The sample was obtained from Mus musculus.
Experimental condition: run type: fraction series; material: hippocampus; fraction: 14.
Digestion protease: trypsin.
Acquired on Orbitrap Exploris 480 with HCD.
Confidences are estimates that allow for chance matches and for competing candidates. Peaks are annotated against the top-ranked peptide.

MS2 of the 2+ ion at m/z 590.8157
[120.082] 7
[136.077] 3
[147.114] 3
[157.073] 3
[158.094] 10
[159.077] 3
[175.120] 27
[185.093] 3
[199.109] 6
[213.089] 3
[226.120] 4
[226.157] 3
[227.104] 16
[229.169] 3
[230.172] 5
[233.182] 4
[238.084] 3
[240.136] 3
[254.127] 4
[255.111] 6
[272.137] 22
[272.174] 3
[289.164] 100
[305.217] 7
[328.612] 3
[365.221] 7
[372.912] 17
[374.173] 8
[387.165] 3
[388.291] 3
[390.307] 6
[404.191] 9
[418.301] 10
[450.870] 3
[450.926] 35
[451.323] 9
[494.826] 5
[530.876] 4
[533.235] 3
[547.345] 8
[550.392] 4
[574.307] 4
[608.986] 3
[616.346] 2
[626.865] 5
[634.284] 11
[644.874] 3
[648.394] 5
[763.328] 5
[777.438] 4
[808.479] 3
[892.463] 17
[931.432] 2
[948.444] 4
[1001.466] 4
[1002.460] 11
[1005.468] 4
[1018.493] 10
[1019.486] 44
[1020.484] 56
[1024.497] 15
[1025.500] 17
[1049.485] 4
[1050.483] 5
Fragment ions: y1-17 (158.094); y1 (175.120); y2-17 (272.137); y2 (289.164); tag ion (305.217); y3-17 (387.165); a1 (390.307); y3 (404.191); b1 (418.301); y4 (533.235); b2 (547.345); y5 (634.284); b3 (648.394); y6 (763.328); b4 (777.438); b5 (892.463)
Top hit: (tmtpro)-IETEDNR (very high, 99%)
Modified residues: a TMTpro tag on the N-terminus
Chemical formula: C42[13C]7H82N12[15N]2O19
Error: +9.5 ppm
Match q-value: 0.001
Source protein: Spectrin beta chain (Sptbn4, Q8VIE5)
Protein positions: 172-178
Protein's organism: Mus musculus
Precursor neutral mass: 1179.617 Da
Order taken from the database: none